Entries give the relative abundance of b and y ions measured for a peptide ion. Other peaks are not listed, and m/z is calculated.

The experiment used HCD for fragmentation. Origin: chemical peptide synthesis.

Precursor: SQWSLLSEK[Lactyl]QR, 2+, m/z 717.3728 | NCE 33
175.119	23	y1+
216.098	70	b2+
303.178	6	y2+
402.177	11	b3+
489.209	7	b4+
503.294	18	y3+
602.293	4	b5+
632.336	19	y4+
715.377	2	b6+
719.368	100	y5+
832.452	90	y6+
945.536	42	y7+
1032.568	92	y8+
1218.648	80	y9+

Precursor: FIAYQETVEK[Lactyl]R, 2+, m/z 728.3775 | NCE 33
175.119	17	y1+
261.160	58	b2+
332.197	29	b3+
375.235	23	y2+
481.251	1	y7++
495.260	1	b4+
504.278	17	y3+
562.783	1	y8++
603.346	14	y4+
704.394	34	y5+
833.436	59	y6+
952.477	1	b8+
961.495	60	y7+
1124.558	55	y8+
1195.595	100	y9+
1308.679	2	y10+

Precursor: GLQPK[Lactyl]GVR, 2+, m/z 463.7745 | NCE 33
171.113	13	b2+
175.119	9	y1+
266.166	1	y4++
274.187	1	y2+
299.171	2	b3+
314.692	13	y5++
331.209	14	y3+
531.325	8	y4+
628.378	100	y5+
756.436	15	y6+

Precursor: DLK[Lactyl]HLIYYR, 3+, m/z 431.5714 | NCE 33
175.119	70	y1+
229.118	12	b2+
338.182	88	y2+
429.234	10	b3+
432.740	25	y6++
501.246	100	y3+
532.798	18	y7++
566.293	18	b4+
614.330	71	y4+
679.377	5	b5+
727.414	99	y5+
864.473	24	y6+

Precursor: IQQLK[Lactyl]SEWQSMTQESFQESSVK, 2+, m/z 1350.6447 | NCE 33
147.113	17	y1+
242.150	61	b2+
370.208	100	b3+
420.245	32	y4+
483.293	16	b4+
549.288	15	y5+
824.415	22	y7+
911.447	60	y8+
1040.490	29	y9+
1168.548	15	y10+
1269.596	62	y11+
1400.636	19	y12+
1487.668	60	y13+
1615.727	20	y14+
1801.806	15	y15+

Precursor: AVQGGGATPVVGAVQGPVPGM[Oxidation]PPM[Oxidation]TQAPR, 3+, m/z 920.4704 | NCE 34
171.113	10	b2+
175.119	30	y1+
272.172	16	y2+
299.171	10	b3+
343.209	12	y3+
356.193	6	b4+
408.705	8	y7++
413.214	9	b5+
457.232	49	y8++
470.236	5	b6+
471.267	4	y4+
530.749	4	y9++
541.273	10	b7+
572.315	7	y5+
607.786	57	y11++
642.321	26	b8+
816.403	15	y7+
838.442	14	b10+
911.951	22	y18++
913.456	100	y8+
937.510	13	b11+
994.532	12	b12+
1059.545	3	y21++
1065.569	15	b13+
1117.513	4	y10+
1164.637	7	b14+
1214.566	65	y11+
1313.634	3	y12+
1349.717	8	b16+
1410.687	9	y13+
1467.708	9	y14+

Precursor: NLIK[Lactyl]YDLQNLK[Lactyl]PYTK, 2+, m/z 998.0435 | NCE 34
147.113	7	y1+
228.134	49	b2+
248.160	27	y2+
341.218	34	b3+
411.224	12	y3+
508.277	100	y4+
541.334	7	b4+
708.393	20	y5+
819.425	3	b6+
821.477	4	y6+
932.509	2	b7+
935.520	7	y7+
1060.567	2	b8+
1063.578	5	y8+
1176.662	5	y9+
1291.689	7	y10+
1454.753	10	y11+
1654.869	5	y12+

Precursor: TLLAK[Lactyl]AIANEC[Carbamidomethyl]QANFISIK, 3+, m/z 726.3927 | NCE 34
147.113	59	y1+
215.139	77	b2+
260.197	31	y2+
328.223	23	b3+
347.229	100	y3+
399.260	20	b4+
460.313	36	y4+
599.376	20	b5+
607.381	33	y5+
670.413	63	b6+
721.424	42	y6+
783.497	16	b7+
792.461	66	y7+
854.535	16	b8+
920.520	44	y8+

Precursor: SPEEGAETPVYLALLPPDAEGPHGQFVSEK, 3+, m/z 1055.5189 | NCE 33
147.113	5	y1+
185.092	9	b2+
276.155	2	y2+
314.135	9	b3+
363.187	14	y3+
443.177	9	b4+
462.256	4	y4+
466.235	1	y8++
500.199	4	b5+
543.272	1	y10++
571.236	9	b6+
607.794	1	y11++
609.324	5	y5+
643.312	3	y12++
700.278	11	b7+
700.826	2	y13++
749.352	13	y14++
794.404	11	y7+
797.878	90	y15++
801.326	21	b8+
854.420	3	y16++
898.379	1	b9+
931.463	3	y8+
997.447	54	b10+
1028.516	8	y9+
1085.537	17	y10+
1160.511	48	b11+
1214.580	5	y11+
1214.587	5	b24++
1273.595	7	b12+
1285.617	13	y12+
1344.632	13	b13+
1400.644	8	y13+
1457.716	2	b14+
1497.697	21	y14+
1594.750	100	y15+
1707.834	6	y16+
1820.918	2	y17+
1891.955	1	y18+

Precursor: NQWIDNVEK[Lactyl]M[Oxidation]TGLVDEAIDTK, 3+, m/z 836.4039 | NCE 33
147.113	70	y1+
243.109	100	b2+
248.160	34	y2+
363.187	60	y3+
429.188	66	b3+
476.271	20	y4+
791.378	43	y7+
890.447	46	y8+
1060.552	21	y10+
1161.600	35	y11+

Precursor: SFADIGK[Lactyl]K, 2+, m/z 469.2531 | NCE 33
147.113	40	y1+
235.108	8	b2+
306.145	5	b3+
347.229	37	y2+
404.250	81	y3+
421.172	6	b4+
517.334	83	y4+
632.361	100	y5+